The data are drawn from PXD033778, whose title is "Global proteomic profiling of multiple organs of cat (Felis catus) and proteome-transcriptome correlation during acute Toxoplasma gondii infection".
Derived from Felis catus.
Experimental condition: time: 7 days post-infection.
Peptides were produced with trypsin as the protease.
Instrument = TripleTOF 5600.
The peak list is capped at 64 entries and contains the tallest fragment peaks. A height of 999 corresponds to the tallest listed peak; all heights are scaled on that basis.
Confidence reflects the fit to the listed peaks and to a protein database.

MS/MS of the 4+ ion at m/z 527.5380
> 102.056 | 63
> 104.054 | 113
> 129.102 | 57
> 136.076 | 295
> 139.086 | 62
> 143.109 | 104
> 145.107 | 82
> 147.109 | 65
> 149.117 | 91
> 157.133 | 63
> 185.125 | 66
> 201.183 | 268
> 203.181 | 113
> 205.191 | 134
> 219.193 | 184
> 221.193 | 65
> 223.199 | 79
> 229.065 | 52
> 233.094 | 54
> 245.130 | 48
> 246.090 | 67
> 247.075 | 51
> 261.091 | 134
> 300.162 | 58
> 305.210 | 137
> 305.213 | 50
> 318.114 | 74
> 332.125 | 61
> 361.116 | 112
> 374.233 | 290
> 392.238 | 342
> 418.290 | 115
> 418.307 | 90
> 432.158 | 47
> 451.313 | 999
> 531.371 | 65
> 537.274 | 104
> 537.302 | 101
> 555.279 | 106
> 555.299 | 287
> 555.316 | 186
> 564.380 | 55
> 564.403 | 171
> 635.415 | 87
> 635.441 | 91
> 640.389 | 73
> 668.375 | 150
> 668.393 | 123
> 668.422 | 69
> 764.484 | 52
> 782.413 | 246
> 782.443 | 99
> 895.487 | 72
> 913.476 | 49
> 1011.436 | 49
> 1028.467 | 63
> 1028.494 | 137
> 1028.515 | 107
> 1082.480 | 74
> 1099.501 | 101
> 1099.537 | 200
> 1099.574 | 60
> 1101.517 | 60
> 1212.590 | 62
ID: (+304.21)-SYLNMDAIMEAIK(+304.21) 0.99
Mods: an iTRAQ 8-plex tag on the N-terminus and an iTRAQ 8-plex tag on K13
Formula: C79[13C]14H155N21[15N]2O27S2
Calculated mass: 2106.1315 Da
Precursor mass error: -4.1 ppm
Explained intensity: 52%
Cleavages seen: 11 of 12
Protein match: Propionyl-CoA carboxylase alpha chain, mitochondrial (PCCA, A0ABI7WMW2)
Protein's organism: Felis catus
Neutral mass: 2106.123 Da
Residues whose order the peaks leave open: I8-M9
Peak assignments: 451.313 y1 | 392.238 b1 | 136.076 imm(Y) | 374.233 y4-NH3²⁺ | 1099.537 b7 | 555.316 b2 | 564.403 y2 | 1028.494 b6 | 261.091 int. ME | 668.393 b3 | 104.054 imm(M) | 361.116 int. NMD | 537.302 b2-H2O | 782.443 b4 | 635.441 y3 | 318.114 int. MDA | 640.389 a3 | 246.090 int. NM | 102.056 imm(E) | 233.094 int. ME-CO | 764.484 y4 | 247.075 int. MD | 305.213 intact tag | 913.476 b5 | 245.130 int. IM | 432.158 int. NMDA